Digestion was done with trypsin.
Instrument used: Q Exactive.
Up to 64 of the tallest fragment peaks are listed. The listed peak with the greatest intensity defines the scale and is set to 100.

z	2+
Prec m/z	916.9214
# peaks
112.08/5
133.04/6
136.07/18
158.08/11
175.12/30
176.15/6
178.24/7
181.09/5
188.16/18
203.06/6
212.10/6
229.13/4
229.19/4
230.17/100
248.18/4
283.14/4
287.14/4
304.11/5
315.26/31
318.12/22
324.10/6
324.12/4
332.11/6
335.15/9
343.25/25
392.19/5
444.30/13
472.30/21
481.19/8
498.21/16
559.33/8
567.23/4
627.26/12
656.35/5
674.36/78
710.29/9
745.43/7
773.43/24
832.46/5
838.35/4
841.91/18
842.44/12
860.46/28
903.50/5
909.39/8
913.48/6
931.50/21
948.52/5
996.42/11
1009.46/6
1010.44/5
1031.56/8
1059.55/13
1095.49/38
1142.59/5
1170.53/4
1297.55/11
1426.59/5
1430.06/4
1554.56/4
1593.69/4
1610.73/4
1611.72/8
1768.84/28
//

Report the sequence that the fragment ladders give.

From precursor m/z 916.9214 and charge 2+, the neutral mass comes to 1831.828 Da.

y ions read from the C-terminal end; the starting point is water plus a proton (19.018):
y1 175.12: +156.10 = R
y2 335.15: +160.03 = C(+57.02)
y3 498.21: +163.06 = Y
y4 627.26: +129.05 = E
Gap between the last y ion and the whole peptide (MH+): 1205.58 = an open gap

b fragments, read from the N-terminus, starting with one proton (1.007):
b1 343.25: +342.24 = L/I with the terminal +229.16
b2 472.30: +129.05 = E
b3 559.33: +87.03 = S
b4 674.36: +115.03 = D
b5 773.43: +99.07 = V
b6 860.46: +87.03 = S
b7 931.50: +71.04 = A
b8 1059.55: +128.05 = Q

Between the cleavages of b 1059.55 and y 627.26, by the precursor mass: 147.03 = M(+15.99)

The matched peptide reads (+229.16)-LESDVSAQM(+15.99)EYC(+57.02)R and has a calculated mass of 1831.828 Da. Telling L from I takes more than these masses.

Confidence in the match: 0.99
Assigned peaks:
y1: 175.12
y2: 335.15
y3: 498.21
y4: 627.26
b1: 343.25
b2: 472.30
b3: 559.33
b4: 674.36
b5: 773.43
b6: 860.46
b7: 931.50
b8: 1059.55
y2-17: 318.12
y3-17: 481.19
y5-64: 710.29
y6-64: 838.35
y7-64: 909.39
y8-64: 996.42
y9-64: 1095.49
y11-64: 1297.55
y12-64: 1426.59
b4-18: 656.35
b6-18: 842.44
b7-18: 913.48
b9-64: 1142.59
a1: 315.26
a2: 444.30
a5: 745.43
a6: 832.46
a7: 903.50
a8: 1031.56
int SAQ: 287.14
int YC(+57.02): 324.10
int ESD: 332.11
cleaved tag: 230.17